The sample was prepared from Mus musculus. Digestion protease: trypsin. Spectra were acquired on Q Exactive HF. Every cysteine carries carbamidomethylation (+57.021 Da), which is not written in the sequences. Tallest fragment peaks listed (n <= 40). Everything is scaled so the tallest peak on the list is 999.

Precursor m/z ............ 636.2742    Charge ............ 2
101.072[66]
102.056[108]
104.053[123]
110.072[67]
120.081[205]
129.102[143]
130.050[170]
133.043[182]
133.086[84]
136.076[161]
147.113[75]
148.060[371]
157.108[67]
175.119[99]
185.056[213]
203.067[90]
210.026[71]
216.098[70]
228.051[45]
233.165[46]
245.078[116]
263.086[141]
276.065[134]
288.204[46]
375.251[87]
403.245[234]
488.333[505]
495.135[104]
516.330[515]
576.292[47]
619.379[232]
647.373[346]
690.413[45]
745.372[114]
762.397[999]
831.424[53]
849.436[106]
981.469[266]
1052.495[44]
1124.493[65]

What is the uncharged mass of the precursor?
Using (m/z − 1.00728) × 2, the mass is 1270.534 Da.

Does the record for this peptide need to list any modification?
Modifications to report: none.

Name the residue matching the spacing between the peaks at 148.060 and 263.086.
The spacing of 115.026 matches aspartate (D), whose residue mass is 115.027.

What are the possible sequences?
  RVFIMDSCDE (0.99)

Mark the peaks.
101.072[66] ?
102.056[108] imm(E)
104.053[123] imm(M)
110.072[67] ?
120.081[205] imm(F)
129.102[143] ?
130.050[170] y1-H2O
133.043[182] imm(C(cam))
133.086[84] ?
136.076[161] ?
147.113[75] ?
148.060[371] y1
157.108[67] ?
175.119[99] ?
185.056[213] internal-DS-H2O
203.067[90] internal-DS
210.026[71] ?
216.098[70] ?
228.051[45] ?
233.165[46] ?
245.078[116] y2-H2O
263.086[141] y2
276.065[134] internal-CD
288.204[46] ?
375.251[87] a3
403.245[234] b3
488.333[505] a4
495.135[104] ?
516.330[515] b4
576.292[47] ?
619.379[232] a5
647.373[346] b5
690.413[45] ?
745.372[114] b6-NH3
762.397[999] b6
831.424[53] b7-H2O
849.436[106] b7
981.469[266] ?
1052.495[44] ?
1124.493[65] b9